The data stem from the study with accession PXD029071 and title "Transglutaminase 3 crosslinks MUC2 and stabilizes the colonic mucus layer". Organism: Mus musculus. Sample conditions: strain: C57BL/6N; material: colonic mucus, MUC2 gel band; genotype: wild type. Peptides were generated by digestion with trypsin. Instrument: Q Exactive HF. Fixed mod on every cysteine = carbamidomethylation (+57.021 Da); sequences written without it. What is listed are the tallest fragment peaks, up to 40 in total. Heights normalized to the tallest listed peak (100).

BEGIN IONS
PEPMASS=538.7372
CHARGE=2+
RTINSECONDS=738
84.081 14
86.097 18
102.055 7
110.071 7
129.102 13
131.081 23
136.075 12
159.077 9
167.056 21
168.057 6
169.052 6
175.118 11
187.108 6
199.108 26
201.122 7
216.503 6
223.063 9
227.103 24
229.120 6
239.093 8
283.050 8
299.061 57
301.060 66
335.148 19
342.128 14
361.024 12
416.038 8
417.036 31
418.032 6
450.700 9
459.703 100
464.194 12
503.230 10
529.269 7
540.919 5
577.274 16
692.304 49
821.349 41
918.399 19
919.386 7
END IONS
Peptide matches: {"SAPEDIECR": "high"}
Modified residues: only the fixed ones | Elemental formula: C42H69N13O18S | Calculated monoisotopic mass: 1075.4604 Da | Precursor mass error: -0.5 ppm | Bond coverage: 7 of 8 | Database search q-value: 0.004 | From protein: Mucin-2 (Muc2, Q80Z19) | Protein positions: 1325-1333 | Taxon: Mus musculus | Peptide ends: one end was not made by the enzyme
Fragment annotation: imm(L/I) = 86.097, imm(E) = 102.055, a2+ = 131.081, b2+ = 159.077, y1+ = 175.118, internal-PE-CO = 199.108, internal-DI-CO = 201.122, internal-PE = 227.103, internal-DI = 229.120, y2+ = 335.148, internal-PED = 342.128, y7-H2O++ = 450.700, y7++ = 459.703, y3+ = 464.194, y4+ = 577.274, y5+ = 692.304, y6+ = 821.349, y7+ = 918.399